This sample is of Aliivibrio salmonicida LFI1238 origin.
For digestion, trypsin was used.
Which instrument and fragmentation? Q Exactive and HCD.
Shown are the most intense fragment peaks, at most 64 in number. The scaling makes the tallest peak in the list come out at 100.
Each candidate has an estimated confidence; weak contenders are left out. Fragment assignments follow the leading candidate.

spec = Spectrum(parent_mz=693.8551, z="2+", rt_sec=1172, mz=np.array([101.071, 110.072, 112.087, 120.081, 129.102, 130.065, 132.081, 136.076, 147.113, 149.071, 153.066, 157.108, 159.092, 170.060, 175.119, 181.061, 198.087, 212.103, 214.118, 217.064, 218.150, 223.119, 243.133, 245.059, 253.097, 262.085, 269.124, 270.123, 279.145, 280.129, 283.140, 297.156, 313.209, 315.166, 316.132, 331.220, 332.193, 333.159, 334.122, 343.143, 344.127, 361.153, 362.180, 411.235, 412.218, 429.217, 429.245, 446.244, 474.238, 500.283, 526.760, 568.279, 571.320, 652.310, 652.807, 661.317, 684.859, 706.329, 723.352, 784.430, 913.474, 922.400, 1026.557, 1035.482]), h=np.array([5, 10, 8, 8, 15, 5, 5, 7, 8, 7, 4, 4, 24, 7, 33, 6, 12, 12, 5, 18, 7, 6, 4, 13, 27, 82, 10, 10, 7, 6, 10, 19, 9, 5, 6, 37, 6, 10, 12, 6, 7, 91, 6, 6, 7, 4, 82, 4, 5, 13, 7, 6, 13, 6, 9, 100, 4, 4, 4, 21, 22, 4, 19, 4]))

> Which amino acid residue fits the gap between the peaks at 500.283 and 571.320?
Spacing 71.037 -> alanine (A), residue mass 71.037.

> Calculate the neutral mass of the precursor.
By the relation M = (m/z − 1.00728) × 2, M is 1385.696 Da.

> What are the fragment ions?
129.10 y_1-H2O
147.11 y_1
198.09 b_2-CH4SO
212.10 PN internal
214.12 NV internal
218.15 y_2
243.13 IE internal
245.06 b_2-NH3
262.09 b_2
283.14 APN internal
297.16 b_3-CH4SO
315.17 y_3-NH3
332.19 y_3
333.16 a_3
343.14 b_3-H2O
344.13 b_3-NH3
361.15 b_3
411.24 y_4-H2O
412.22 y_4-NH3
429.25 y_4
446.24 a_4
474.24 b_4
500.28 y_5
571.32 y_6
784.43 y_9
913.47 y_10
1026.56 y_11

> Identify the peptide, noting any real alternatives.
M(ox)NVIEGGVAAPNAK
Confidence: secure, 99%
Next best: none